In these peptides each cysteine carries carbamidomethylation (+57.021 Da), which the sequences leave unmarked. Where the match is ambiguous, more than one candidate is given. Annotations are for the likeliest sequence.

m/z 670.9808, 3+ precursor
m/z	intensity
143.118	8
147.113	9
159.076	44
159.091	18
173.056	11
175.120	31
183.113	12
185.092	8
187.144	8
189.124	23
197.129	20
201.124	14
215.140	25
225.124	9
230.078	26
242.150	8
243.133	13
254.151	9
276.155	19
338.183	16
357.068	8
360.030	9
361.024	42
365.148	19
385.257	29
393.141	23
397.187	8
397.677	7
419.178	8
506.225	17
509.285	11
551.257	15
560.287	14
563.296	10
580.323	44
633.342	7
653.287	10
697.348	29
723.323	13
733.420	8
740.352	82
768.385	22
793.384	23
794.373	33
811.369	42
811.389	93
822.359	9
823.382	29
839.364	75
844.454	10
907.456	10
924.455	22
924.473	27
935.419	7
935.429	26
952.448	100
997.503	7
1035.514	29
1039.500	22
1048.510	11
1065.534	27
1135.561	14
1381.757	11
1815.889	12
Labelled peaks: y1 = 175.120 | y2 = 338.183 | y3 = 509.285 | y4 = 580.323 | y5 = 740.352 | y6 = 811.389 | y7 = 924.473 | y8 = 1039.500 | b2 = 173.056 | b3 = 230.078 | b4 = 393.141 | b5 = 506.225 | y4-NH3 = 563.296 | y5-NH3 = 723.323 | y7-NH3 = 907.456 | a4 = 365.148 | internal TTTD = 419.178
Proposed peptides:
1) DGGYLYTTTDIACAK(+43.01)YR (probable)
Mods: carbamylation on K15; Molecular formula: C87H131N23O30S; Error: +2.6 ppm; Bond coverage: 12 of 16; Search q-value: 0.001; Protein: Arginine--tRNA ligase (argS, A0ABD0BUD5); Position in protein: 308-324; Observed mass: 2009.921 Da; Residues whose order the peaks leave open: D1-G2, Y6-T9

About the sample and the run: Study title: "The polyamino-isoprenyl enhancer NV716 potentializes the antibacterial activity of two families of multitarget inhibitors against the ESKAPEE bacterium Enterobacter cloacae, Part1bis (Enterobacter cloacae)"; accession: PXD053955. The analysed material came from Enterobacter cloacae. Proteolysis: trypsin. Instrument used: Q Exactive Plus. Charge deconvolution was applied to those fragments whose charge was readable.